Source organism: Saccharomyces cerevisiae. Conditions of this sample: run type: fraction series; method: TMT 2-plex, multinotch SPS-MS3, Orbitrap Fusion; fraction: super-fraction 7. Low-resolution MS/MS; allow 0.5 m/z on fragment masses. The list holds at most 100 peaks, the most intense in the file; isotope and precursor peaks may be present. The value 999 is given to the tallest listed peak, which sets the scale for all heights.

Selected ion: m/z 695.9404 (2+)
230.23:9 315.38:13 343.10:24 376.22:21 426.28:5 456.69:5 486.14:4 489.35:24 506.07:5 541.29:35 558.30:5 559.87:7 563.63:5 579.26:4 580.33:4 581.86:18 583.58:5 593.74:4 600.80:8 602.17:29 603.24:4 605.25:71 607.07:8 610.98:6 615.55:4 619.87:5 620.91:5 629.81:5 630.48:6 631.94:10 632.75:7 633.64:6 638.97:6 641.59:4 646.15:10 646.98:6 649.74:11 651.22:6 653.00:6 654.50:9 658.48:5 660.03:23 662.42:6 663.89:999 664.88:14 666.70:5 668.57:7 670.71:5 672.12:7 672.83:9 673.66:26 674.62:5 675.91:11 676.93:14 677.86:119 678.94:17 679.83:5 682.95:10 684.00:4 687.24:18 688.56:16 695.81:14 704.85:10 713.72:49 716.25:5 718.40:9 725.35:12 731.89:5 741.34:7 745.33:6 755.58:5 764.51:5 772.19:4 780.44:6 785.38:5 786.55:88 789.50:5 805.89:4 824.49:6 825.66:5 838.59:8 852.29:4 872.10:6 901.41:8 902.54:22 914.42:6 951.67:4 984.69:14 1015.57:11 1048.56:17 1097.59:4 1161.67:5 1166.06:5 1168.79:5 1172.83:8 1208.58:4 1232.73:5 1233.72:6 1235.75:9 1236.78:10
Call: [+229.1629]-IM[+15.9949]DLALLK[+229.1629] [secure]
Modified residues: a TMT 6/10/11-plex tag on the N-terminus, oxidation on M2 and a TMT 6/10/11-plex tag on K8
Precursor mass error: -0.6 ppm
Explained intensity: 12%
Backbone bonds with an ion: 4 of 7
Peak annotations:
786.55 y5
605.25 b3
489.35 y2
343.10 b1
902.54 b6
376.22 y1